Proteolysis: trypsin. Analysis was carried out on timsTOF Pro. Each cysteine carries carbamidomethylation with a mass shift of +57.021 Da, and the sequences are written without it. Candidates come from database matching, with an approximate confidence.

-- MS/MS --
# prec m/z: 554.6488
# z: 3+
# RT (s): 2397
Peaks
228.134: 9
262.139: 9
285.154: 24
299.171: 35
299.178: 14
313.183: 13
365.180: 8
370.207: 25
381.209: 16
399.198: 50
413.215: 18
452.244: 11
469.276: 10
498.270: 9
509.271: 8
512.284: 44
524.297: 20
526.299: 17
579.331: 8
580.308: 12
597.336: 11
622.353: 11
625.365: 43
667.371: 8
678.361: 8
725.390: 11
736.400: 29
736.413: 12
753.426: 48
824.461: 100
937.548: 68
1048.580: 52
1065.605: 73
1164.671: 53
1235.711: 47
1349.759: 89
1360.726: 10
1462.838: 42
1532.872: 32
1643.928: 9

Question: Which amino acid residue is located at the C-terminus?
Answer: Lysine, symbol K.

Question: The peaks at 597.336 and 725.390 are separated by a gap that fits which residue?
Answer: With a residue mass of 128.059, glutamine (Q) matches the gap of 128.054.

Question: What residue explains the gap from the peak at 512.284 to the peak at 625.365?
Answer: A residue mass of 113.084, that of leucine or isoleucine (L/I), matches the observed gap of 113.081.

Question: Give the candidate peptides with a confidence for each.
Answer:
* GAALNAVQIAQLLHDK, probability 99%

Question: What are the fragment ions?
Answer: 824.461 [y7] | 1349.759 [y12] | 1065.605 [y9] | 937.548 [y8] | 1164.671 [y10] | 1048.580 [y9-NH3] | 399.198 [y3] | 753.426 [y6] | 1235.711 [y11] | 512.284 [y4] | 625.365 [y5] | 1462.838 [y13] | 299.171 [int ALN] | 736.400 [y6-NH3] | 370.207 [int AALN] | 285.154 [int NAV] | 524.297 [y9-H2O²⁺] | 413.215 [int NAVQ] | 313.183 [b4] | 580.308 [b7-NH3] | 725.390 [b8] | 597.336 [b7] | 469.276 [y8²⁺] | 228.134 [int LN] | 498.270 [b6] | 262.139 [y2] | 579.331 [b7-H2O]

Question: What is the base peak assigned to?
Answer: The peak at m/z 824.461 belongs to y7, i.e. the last 7 residues (AQLLHDK), charge 1+.

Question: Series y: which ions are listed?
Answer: y2, y3, y4, y5, y6, y7, y8, y9, y10, y11, y12 and y13.

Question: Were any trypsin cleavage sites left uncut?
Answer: No site was missed.

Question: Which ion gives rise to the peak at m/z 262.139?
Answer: The ion y2 accounts for m/z 262.139: the last 2 residues (DK), charge 1+.